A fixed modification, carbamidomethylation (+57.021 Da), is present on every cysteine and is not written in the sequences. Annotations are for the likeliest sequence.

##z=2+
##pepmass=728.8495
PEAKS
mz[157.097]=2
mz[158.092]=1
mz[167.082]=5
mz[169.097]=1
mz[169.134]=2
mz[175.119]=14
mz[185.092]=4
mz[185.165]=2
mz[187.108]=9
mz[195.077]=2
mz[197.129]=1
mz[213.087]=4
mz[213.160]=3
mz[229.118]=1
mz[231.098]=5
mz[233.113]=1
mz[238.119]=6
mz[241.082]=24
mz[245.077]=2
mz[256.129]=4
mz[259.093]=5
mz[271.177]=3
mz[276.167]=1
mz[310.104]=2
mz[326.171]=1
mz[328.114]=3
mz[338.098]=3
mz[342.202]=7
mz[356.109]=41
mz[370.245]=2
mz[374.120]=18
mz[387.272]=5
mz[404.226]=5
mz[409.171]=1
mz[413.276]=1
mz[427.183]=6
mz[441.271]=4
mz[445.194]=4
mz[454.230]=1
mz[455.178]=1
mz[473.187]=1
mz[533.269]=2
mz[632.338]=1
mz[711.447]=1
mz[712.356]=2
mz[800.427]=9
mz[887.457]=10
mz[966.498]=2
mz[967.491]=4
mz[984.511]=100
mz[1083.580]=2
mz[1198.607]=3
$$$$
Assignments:
  175.119 y_1 +R
  276.167 y_2 +T
  404.226 y_3 +Q
  533.269 y_4 +E
  632.338 y_5 +V
  800.427 y_7 +AP
  887.457 y_8 +S
  984.511 y_9 +P
  1083.580 y_10 +V
  1198.607 y_11 +D
  259.093 b_2 +EE
  374.120 b_3 +D
  473.187 b_4 +V
  158.092 y_1-NH3
  966.498 y_9-H2O
  967.491 y_9-NH3
  241.082 b_2-H2O
  356.109 b_3-H2O
  455.178 b_4-H2O
  231.098 a_2
  445.194 a_4
  157.097 internal PS-CO
  167.082 internal PS-H2O
  169.097 internal AP
  169.134 internal VP-CO
  185.092 internal PS
  197.129 internal VP
  229.118 internal VE
  238.119 internal PSA-H2O
  245.077 internal ED
  256.129 internal PSA
  326.171 internal PVE
  454.230 internal PVEQ
Best match: EEDVPSAPVEQTR - almost certain
Chemical formula: C60H97N17O25; Monoisotopic mass: 1455.6842 Da; Share of listed intensity explained: 82%; Bond coverage: 10 of 12; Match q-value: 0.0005; From protein: Ubiquitin carboxyl-terminal hydrolase (LOC118265897, A0A2H1WNJ8); Location: 76-88; Organism: Spodoptera frugiperda; Neutral mass: 1455.684 Da; Order taken from the database: A7-P8

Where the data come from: The study's record names Spodoptera frugiperda and Trichoplusia ni. Experimental condition: strain: Sf21; material: cells; extract: tryptic peptides, high pH reversed-phase prefractionated; method: MaxQuant Andromeda peak list, HCD FTMS. Proteins were subjected to digestion with trypsin. Note that fragments of known charge are reported as if singly charged.